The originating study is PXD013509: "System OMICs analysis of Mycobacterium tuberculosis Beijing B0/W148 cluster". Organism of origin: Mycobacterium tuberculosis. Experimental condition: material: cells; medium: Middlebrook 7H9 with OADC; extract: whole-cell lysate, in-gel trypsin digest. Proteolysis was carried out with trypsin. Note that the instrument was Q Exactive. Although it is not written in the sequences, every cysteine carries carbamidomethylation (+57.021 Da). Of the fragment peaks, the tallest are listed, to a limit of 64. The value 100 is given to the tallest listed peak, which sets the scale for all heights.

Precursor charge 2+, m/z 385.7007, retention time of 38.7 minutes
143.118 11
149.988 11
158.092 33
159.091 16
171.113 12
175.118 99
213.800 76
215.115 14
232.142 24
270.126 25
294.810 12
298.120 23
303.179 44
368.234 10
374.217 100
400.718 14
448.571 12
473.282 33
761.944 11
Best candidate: [Gln->pyro-Glu]-QWVAAGR
Match confidence: very high
Elemental formula: C35H51N11O9 | Matched intensity: 75% | Protein match: Nucleoid-associated protein Lsr2 (lsr2, P9WIP7) | Position in protein: 50-56 | Order not fixed by the main ion series: Q1-W2
Labelled peaks:
int(VA-CO): 143.118
y1-NH3: 158.092
Imm-W: 159.091
int(VA): 171.113
y1: 175.118
y2-NH3: 215.115
y2: 232.142
a2: 270.126
b2: 298.120
y3: 303.179
y4: 374.217
y5: 473.282